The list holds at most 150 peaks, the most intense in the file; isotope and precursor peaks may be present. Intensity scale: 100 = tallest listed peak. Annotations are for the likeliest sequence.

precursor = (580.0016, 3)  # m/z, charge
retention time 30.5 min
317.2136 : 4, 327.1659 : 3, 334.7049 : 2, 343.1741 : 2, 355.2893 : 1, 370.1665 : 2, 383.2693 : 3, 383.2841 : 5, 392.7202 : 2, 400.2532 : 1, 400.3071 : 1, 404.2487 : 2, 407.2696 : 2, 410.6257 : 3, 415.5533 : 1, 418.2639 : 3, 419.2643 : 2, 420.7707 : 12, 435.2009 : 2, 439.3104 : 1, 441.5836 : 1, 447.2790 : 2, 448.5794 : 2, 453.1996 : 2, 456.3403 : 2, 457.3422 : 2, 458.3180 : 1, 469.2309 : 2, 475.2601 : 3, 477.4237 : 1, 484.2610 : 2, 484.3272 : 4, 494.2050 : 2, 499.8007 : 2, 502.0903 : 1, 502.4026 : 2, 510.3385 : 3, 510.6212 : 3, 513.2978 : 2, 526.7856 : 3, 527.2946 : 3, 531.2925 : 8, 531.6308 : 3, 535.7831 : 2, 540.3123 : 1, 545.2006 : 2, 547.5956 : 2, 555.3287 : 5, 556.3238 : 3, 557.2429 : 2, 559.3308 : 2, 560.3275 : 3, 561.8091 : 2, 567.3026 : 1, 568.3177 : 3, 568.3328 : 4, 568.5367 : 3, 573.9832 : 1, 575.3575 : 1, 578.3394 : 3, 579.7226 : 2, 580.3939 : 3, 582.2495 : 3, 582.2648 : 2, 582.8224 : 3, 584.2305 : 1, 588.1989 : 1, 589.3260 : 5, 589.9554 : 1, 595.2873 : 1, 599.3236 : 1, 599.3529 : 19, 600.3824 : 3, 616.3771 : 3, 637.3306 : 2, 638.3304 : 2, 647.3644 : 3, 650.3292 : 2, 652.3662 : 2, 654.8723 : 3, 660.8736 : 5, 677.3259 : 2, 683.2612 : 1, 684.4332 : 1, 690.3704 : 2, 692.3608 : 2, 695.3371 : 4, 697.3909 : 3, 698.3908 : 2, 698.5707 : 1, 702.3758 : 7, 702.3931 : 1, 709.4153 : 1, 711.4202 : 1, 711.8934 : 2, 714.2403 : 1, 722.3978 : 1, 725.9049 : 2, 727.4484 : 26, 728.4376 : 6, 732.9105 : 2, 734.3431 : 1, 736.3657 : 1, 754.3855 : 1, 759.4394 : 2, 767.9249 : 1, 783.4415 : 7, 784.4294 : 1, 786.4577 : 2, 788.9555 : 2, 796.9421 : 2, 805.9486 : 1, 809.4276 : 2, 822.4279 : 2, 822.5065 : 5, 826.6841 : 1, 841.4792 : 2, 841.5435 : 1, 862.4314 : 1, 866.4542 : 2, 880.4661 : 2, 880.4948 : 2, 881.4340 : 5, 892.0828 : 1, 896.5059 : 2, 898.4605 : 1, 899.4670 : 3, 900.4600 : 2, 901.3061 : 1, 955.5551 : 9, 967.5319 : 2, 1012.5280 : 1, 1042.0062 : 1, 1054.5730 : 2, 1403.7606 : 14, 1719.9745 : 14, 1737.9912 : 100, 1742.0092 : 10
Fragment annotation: 317.2136 (y3) | 418.2639 (y4) | 555.3287 (y5) | 334.7049 (y6++) | 783.4415 (y7) | 898.4605 (y8) | 383.2693 (b3) | 484.3272 (b4) | 599.3529 (b5) | 727.4484 (b6) | 420.7707 (b7++) | 955.5551 (b8) | 660.8736 (b11++) | 767.9249 (b13++) | 400.2532 (y4-H2O) | 880.4661 (y8-H2O) | 881.4340 (y8-NH3) | 561.8091 (y10-NH3++) | 725.9049 (y13-H2O++) | 822.5065 (b7-H2O) | 526.7856 (b9-H2O++) | 652.3662 (b11-NH3++) | 1403.7606 (b12-H2O) | 702.3931 (b12-H2O++) | 355.2893 (a3) | 1737.9912 (prec)
Best match: RILTDKIDDLHTLGK - 0.99
Molecular formula: C76H132N22O24
Explained intensity: 49%
Bond coverage: 11 of 14
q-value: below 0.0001
Species: Caulobacter vibrioides
Precursor neutral mass: 1736.983 Da
Residues whose order the peaks leave open: R1-L3, G14-K15

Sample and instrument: Taxon: Caulobacter vibrioides NA1000. Sample conditions: strain: NA1000; material: whole cells. Proteins were subjected to digestion with trypsin. Measured on timsTOF Pro.